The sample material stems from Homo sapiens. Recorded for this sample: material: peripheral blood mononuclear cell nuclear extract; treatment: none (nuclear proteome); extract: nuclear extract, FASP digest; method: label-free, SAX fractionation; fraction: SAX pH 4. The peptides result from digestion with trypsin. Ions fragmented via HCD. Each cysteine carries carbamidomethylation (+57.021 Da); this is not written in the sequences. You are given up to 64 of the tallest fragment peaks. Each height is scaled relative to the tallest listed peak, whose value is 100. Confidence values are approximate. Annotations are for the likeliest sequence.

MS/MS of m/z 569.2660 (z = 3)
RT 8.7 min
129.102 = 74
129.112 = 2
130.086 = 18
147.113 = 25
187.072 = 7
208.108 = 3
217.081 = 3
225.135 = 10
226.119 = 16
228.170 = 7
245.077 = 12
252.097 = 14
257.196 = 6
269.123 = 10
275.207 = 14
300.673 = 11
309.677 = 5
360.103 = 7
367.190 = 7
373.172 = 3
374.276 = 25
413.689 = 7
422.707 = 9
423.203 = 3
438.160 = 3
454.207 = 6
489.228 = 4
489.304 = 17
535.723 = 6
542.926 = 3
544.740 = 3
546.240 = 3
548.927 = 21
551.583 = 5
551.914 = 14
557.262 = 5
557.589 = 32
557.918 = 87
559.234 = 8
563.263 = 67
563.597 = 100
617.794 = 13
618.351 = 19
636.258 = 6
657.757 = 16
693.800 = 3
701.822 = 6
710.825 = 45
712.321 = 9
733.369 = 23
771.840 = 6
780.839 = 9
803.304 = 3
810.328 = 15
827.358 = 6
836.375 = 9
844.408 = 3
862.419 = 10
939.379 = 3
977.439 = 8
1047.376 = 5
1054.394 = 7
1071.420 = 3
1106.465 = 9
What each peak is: 147.11 -> y1; 275.21 -> y2; 374.28 -> y3; 489.30 -> y4; 618.35 -> y5; 309.68 -> y5²⁺; 733.37 -> y6; 367.19 -> y6²⁺; 862.42 -> y7; 977.44 -> y8; 489.23 -> y8²⁺; 617.79 -> y10²⁺; 710.83 -> y12²⁺; 129.10 -> y1-H2O; 130.09 -> y1-NH3; 257.20 -> y2-H2O; 300.67 -> y5-H2O²⁺; 844.41 -> y7-H2O; 422.71 -> y7-H2O²⁺; 423.20 -> y7-NH3²⁺; 544.74 -> y9-H2O²⁺; 701.82 -> y12-H2O²⁺; 269.12 -> b2-NH3; 454.21 -> b4-H2O; 712.32 -> b6-NH3; 827.36 -> b7-NH3; 413.69 -> b7-H2O²⁺; 1071.42 -> b9-NH3; 535.72 -> b9-H2O²⁺; 657.76 -> b11-H2O²⁺; 771.84 -> b13-NH3²⁺; 563.26 -> precursor-H2O³⁺; 563.60 -> precursor-NH3³⁺; 187.07 -> int GE; 217.08 -> int ED-CO; 228.17 -> int VK; 245.08 -> int ED; 360.10 -> int DED; 373.17 -> int KED; 129.11 -> imm. R
Possible sequences:
#1 Q[+0.9840]RGEKEDEDEDVKK 0.85
#2 QR[+0.9840]GEKEDEDEDVKK 0.10
Too few site-determining ions to place the modification firmly.
Mods: deamidation on Q1 | Precursor mass error: -2.4 ppm | Backbone bonds with an ion: 10 of 13 | Source protein: A-kinase anchor protein 8 (AKAP8, O43823) | Protein positions: 356-369 | Protein's organism: Homo sapiens | Measured neutral mass: 1704.776 Da | Order not shown by the fragments: Q1-R2, G3-E4, K5-E6